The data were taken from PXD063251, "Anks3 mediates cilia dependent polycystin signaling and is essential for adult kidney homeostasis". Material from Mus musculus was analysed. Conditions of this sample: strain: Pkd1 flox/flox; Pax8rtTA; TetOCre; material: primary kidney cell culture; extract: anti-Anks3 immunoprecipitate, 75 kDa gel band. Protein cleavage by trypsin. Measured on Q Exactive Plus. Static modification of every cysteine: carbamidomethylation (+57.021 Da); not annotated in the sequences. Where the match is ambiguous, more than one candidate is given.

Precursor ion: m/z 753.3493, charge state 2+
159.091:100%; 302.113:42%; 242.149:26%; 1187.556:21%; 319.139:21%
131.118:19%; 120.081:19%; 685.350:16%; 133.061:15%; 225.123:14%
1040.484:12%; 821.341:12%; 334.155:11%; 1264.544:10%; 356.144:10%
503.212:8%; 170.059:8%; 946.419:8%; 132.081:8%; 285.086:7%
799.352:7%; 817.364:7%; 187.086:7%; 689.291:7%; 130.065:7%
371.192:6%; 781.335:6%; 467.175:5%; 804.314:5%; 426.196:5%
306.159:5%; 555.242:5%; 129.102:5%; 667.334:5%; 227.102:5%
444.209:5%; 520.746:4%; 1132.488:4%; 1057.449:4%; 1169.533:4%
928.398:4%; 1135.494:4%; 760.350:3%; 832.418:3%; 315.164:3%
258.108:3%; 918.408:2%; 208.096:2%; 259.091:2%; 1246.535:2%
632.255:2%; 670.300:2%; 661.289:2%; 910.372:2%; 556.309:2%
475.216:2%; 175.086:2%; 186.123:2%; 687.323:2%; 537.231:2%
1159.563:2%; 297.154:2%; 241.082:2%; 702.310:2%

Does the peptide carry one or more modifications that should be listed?
Modifications to report: none.

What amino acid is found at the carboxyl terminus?
Asparagine (N).

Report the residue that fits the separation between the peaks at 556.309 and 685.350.
Observed difference: 129.041. Matching residue: glutamate (E). Residue mass: 129.043.

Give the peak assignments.
133.06: y1 +N
319.14: y2 +W
821.34: y6
1135.49: y9 +GKE
1264.54: y10 +E
242.15: b2 +IQ
371.19: b3 +E
556.31: b5 +GK
685.35: b6 +E
1040.48: b9 +PEE
520.75: b9++
1187.56: b10 +F
687.32: b11++ +W
302.11: y2-NH3
804.31: y6-NH3
1246.54: y10-H2O
225.12: b2-NH3
667.33: b6-H2O
1169.53: b10-H2O
1159.56: a10
186.12: int. GK
227.10: int. EP
241.08: int. EE-H2O
258.11: int. QE
259.09: int. EE
297.15: int. EGK-H2O
306.16: int. FW-CO
315.16: int. EGK
334.16: int. FW
356.14: int. EPE
444.21: int. EGKE
503.21: int. PEEF
689.29: int. PEEFW
120.08: immonium F
159.09: immonium W

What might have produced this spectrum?
IQEGKEPEEFWN [99%]

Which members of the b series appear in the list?
b2, b3, b5, b6, b9, b10 and b11.

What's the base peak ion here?
At m/z 159.091: immonium W, corresponding to the immonium ion of tryptophan.

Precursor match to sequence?
Taking 753.3490 as the calculated m/z, the error equals +0.4 ppm.

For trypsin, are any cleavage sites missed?
missed=1; after K5.